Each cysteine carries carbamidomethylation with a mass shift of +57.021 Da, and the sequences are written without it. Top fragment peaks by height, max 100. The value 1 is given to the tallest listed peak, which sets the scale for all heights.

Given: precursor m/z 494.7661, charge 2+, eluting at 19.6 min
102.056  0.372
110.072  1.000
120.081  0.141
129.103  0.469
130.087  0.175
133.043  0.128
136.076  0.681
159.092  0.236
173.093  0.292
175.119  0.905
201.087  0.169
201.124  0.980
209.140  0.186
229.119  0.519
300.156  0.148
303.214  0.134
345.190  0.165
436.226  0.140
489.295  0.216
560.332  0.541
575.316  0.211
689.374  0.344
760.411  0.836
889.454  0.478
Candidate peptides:
1) VEAEAWKR, probability 99%
Elemental formula: C44H69N13O13
Monoisotopic mass: 987.5138 Da
Error: +3.9 ppm
Neutral mass: 987.518 Da
Order not fixed by the main ion series: none
Marked peaks:
imm. E: 102.056
imm. W: 159.092
EA-CO internal: 173.093
y1: 175.119
EA internal: 201.087
a2: 201.124
b2: 229.119
b3: 300.156
y2: 303.214
y5^2: 345.190
y7-H2O^2: 436.226
y3: 489.295
y4: 560.332
y5: 689.374
y6: 760.411
y7: 889.454

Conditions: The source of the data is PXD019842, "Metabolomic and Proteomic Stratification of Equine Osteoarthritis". organism=Equus caballus. Recorded for this sample: material: synovial fluid; extract: native (no depletion). The digestion used trypsin. Source instrument: Q Exactive.